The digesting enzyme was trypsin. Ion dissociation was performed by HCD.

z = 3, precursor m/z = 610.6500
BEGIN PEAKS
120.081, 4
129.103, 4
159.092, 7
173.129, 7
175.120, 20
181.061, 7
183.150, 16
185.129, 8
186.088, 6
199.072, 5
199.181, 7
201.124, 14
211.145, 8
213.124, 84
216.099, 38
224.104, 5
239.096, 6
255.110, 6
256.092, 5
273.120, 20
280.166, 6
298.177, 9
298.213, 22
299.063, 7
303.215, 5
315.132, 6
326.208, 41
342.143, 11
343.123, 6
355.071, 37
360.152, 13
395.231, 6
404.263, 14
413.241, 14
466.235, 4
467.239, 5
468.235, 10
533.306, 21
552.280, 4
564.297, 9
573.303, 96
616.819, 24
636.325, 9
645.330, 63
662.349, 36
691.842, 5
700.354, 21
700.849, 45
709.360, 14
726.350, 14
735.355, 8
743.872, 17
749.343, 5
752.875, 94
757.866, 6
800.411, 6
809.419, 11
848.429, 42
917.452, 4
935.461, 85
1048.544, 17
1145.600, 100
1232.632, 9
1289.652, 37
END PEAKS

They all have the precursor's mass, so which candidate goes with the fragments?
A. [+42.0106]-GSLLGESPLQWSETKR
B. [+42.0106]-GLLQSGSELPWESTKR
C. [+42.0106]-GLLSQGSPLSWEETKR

Result: C, [+42.0106]-GLLSQGSPLSWEETKR. Matched b and y fragment ions: 6 for A, 13 for B and 21 for C.

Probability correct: 0.90
Annotation: Imm-W 159.092 | int(LS-CO) 173.129 | y1 175.120 | int(PL-CO) 183.150 | a2 185.129 | int(QG) 186.088 | int(LS) 201.124 | int(PL) 211.145 | b2 213.124 | int(SQ) 216.099 | int(SQG-H2O) 255.110 | int(SQG) 273.120 | int(SPL-H2O) 280.166 | int(SPL) 298.177 | a3 298.213 | y2 303.215 | b3 326.208 | int(SQGS) 360.152 | b4-H2O 395.231 | y3 404.263 | b4 413.241 | y7++ 468.235 | y4 533.306 | y9-H2O++ 564.297 | y9++ 573.303 | y10++ 616.819 | y11-H2O++ 636.325 | y11++ 645.330 | y5 662.349 | y12-H2O++ 700.354 | y12-NH3++ 700.849 | y12++ 709.360 | y13-H2O++ 743.872 | y13++ 752.875 | y14-H2O++ 800.411 | y14++ 809.419 | y6 848.429 | y7-H2O 917.452 | y7 935.461 | y8 1048.544 | y9 1145.600 | y10 1232.632 | y11 1289.652